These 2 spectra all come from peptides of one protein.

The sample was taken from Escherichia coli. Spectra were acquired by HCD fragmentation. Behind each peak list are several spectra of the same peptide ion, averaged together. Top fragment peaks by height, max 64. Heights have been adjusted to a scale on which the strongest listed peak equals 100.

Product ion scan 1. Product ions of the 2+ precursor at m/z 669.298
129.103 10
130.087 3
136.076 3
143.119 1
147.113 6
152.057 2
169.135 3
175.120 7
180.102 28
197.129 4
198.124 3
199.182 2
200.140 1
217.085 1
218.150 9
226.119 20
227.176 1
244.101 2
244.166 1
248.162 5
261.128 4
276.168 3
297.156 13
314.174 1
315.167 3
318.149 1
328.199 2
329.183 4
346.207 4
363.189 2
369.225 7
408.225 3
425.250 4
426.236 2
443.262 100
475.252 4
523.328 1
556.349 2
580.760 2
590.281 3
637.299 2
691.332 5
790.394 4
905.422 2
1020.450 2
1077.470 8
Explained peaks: 129.103 (y1-18) | 130.087 (y1-17) | 147.113 (y1) | 197.129 (b2-64) | 200.140 (y2-18) | 218.150 (y2) | 261.128 (b2) | 318.149 (b3) | 328.199 (y3-18) | 329.183 (y3-17) | 346.207 (y3) | 475.252 (y4) | 590.281 (y5) | 637.299 (parent-64(2+)) | 691.332 (y6) | 790.394 (y7) | 905.422 (y8) | 1020.450 (y9) | 1077.470 (y10)
Matches:
1. LM[Oxidation]GN[Deamidated]DVTDEQAK (99%)

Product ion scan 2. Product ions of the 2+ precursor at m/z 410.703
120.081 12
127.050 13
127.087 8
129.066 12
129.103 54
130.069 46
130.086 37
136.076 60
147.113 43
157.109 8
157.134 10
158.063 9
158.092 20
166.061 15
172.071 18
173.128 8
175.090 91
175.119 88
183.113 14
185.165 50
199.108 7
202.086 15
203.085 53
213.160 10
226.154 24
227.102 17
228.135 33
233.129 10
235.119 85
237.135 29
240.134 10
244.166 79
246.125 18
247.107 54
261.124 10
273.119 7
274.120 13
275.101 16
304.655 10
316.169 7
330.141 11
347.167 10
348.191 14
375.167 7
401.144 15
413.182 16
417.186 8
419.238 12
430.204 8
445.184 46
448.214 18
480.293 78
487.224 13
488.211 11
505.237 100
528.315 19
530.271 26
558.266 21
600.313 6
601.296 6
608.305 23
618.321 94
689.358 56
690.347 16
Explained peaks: 157.109 (y1-18) | 158.092 (y1-17) | 175.090 (a2) | 175.119 (y1) | 203.085 (b2) | 273.119 (y2-17) | 316.169 (b3) | 330.141 (y3-17) | 347.167 (y3) | 430.204 (y4-18) | 448.214 (y4) | 487.224 (y5-18) | 488.211 (y5-17) | 505.237 (y5) | 600.313 (y6-18) | 601.296 (y6-17) | 618.321 (y6) | 689.358 (y7)
Matches:
1. MALGTGDR (99%)

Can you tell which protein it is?
Soluble lytic murein transglycosylase (slt, P0AGC3).

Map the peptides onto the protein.
LMGNDVTDEQAK (289-300), MALGTGDR (321-328).

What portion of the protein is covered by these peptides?
The peptides include 20 of the 645 residues of the protein (3%).